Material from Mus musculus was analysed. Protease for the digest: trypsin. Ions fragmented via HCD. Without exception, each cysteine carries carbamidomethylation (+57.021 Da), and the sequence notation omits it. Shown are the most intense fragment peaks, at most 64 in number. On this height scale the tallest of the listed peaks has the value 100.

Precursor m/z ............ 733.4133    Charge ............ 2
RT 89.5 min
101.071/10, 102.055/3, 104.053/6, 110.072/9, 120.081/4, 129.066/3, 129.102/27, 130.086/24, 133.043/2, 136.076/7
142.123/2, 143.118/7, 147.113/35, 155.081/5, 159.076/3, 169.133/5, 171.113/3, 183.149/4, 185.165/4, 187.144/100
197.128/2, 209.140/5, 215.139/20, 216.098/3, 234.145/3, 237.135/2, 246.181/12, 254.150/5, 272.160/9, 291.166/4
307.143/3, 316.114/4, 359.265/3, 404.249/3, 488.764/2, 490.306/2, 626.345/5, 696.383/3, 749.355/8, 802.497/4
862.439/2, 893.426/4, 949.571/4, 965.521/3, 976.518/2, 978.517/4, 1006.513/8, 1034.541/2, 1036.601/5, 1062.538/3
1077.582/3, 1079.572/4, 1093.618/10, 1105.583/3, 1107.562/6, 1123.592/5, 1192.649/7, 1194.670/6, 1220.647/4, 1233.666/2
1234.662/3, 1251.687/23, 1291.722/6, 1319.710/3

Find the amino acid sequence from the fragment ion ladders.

Taking the precursor at m/z 733.4133 with its charge of 2+, we get a neutral mass of 1464.812 Da.

y series, C-terminal end first, starting from the mass of water plus a proton (19.018):
y1 147.113: +128.095 = K
y2 246.181: +99.068 = V
y3 359.265: +113.084 = L/I
y4 490.306: +131.041 = M
y? 802.497: +312.191 = a mass that would fit R + R
y? 949.571: +147.074 = F
y? 1036.601: +87.030 = S
y? 1093.618: +57.017 = G
y? 1194.670: +101.052 = T
y? 1251.687: +57.017 = G
The whole peptide (MH+) lies 214.13 above the last y ion, matching maybe L/I + T; order not shown

b series, read from the N-terminus, beginning at a proton (1.007):
b2 215.139: +214.132 = maybe L/I + T; order not shown
b3 272.160: +57.021 = G
b? 976.518: +704.358 = a gap of unknown composition
b? 1107.562: +131.044 = M
b? 1220.647: +113.085 = L/I
b? 1319.710: +99.063 = V
From the final b ion to the full peptide (MH+, water subtracted): 128.10 = K

These singly charged ions give only part of the sequence: [gap 214.132]GTGSF[gap 312.191]MLVK. Leu and Ile weigh the same, so both are written L.

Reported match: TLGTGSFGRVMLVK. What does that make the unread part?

Gap 214.132 -> TL (214.132)
Gap 312.191 -> GRV (312.191)
Total: 1464.812 Da calculated, 1464.812 Da from the precursor.

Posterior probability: 99%
Interpreted peaks: 104.053 [imm(M)]; 120.081 [imm(F)]; 129.102 [y1-H2O]; 130.086 [y1-NH3]; 143.118 [internal LG-CO]; 147.113 [y1]; 159.076 [internal GT]; 171.113 [internal LG]; 187.144 [a2]; 197.128 [b2-H2O]; 215.139 [b2]; 216.098 [internal GTG]; 246.181 [y2]; 254.150 [b3-H2O]; 272.160 [b3]; 359.265 [y3]; 488.764 [b10++]; 490.306 [y4]; 626.345 [y12++]; 802.497 [y7]; 949.571 [y8]; 976.518 [b10]; 1036.601 [y9]; 1079.572 [a11]; 1093.618 [y10]; 1107.562 [b11]; 1192.649 [a12]; 1194.670 [y11]; 1220.647 [b12]; 1233.666 [y12-H2O]; 1234.662 [y12-NH3]; 1251.687 [y12]; 1291.722 [a13]; 1319.710 [b13]